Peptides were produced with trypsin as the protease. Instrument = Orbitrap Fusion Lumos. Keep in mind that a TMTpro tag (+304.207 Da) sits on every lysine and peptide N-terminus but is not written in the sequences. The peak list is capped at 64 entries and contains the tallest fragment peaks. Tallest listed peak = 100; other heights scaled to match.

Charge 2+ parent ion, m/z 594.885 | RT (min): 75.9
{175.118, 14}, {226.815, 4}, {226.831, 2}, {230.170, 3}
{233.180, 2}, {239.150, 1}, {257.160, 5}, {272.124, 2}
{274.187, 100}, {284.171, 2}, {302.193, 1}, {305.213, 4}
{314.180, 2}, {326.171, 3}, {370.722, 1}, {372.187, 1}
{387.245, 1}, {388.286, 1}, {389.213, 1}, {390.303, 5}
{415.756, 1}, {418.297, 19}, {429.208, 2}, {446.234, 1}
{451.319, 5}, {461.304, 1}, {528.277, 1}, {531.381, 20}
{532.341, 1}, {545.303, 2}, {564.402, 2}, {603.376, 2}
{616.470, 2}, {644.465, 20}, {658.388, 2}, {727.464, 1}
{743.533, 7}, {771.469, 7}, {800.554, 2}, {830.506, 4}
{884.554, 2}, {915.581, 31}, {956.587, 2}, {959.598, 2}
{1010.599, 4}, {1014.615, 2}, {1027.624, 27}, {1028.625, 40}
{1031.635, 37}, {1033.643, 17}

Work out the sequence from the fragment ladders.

In neutral form, the 2+ precursor at m/z 594.885 has a mass of 1187.755 Da.

y ions, from the C-terminus, starting at water plus a proton (19.018):
y1 175.118: +156.100 = R
y2 274.187: +99.069 = V
y3 389.213: +115.026 = D
y4 446.234: +57.021 = G
y5 545.303: +99.069 = V
y6 658.388: +113.085 = L/I
y7 771.469: +113.081 = L/I
What is left from the last y ion to MH+: 417.29 = L/I with the terminal +304.21

b series, N-terminal residue first, counted from a proton (1.007):
b1 418.297: +417.290 = L/I with the terminal +304.21
b2 531.381: +113.084 = L/I
b3 644.465: +113.084 = L/I
b4 743.533: +99.068 = V
b5 800.554: +57.021 = G
b6 915.581: +115.027 = D
From the last b ion to the whole peptide (MH+, less water): 255.17 = maybe R + V; order not shown

The peptide comes out as LLIVGDVR, calculated mass 1187.756 Da. Telling L from I takes more than these masses.

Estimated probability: 99%
Fragment annotation: y2+ (274.187); b6+ (915.581); b3+ (644.465); b2+ (531.381); b1+ (418.297); y1+ (175.118); b4+ (743.533); y7+ (771.469); y2-NH3+ (257.160); a1+ (390.303); tag ion (305.213); y6+ (658.388); a3+ (616.470); internal VGD (272.124); y5+ (545.303); b5+ (800.554); y4-NH3+ (429.208); y4+ (446.234); y5-NH3+ (528.277); y3+ (389.213); y3-NH3+ (372.187)